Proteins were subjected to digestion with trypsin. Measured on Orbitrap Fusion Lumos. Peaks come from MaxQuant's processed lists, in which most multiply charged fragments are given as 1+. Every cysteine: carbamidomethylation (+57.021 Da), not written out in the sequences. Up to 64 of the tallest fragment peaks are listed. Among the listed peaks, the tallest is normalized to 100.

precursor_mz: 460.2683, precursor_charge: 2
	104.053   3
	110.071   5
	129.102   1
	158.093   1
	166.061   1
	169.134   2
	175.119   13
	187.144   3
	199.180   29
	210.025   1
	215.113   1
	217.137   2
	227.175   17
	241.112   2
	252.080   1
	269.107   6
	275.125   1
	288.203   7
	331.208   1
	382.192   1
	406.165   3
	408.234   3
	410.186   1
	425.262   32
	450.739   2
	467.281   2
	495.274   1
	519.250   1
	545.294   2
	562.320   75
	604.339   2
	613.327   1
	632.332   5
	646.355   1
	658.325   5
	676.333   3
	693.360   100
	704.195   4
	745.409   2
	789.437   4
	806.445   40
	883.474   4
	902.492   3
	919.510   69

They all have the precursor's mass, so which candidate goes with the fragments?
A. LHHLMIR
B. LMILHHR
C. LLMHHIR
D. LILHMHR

Answer: C
Count of matched b and y ions: 5 for A, 4 for B, 9 for C and 5 for D.

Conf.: confident
Labelled peaks:
104.053	imm M
110.071	imm H
158.093	y1-NH3
175.119	y1
199.180	a2
227.175	b2
241.112	int. MH-CO
269.107	int. MH
275.125	int. HH
288.203	y2
382.192	int. LMH
406.165	int. MHH
408.234	y3-NH3
425.262	y3
467.281	a4
495.274	b4
519.250	int. LMHH
545.294	y4-NH3
562.320	y4
604.339	a5
632.332	b5
676.333	y5-NH3
693.360	y5
806.445	y6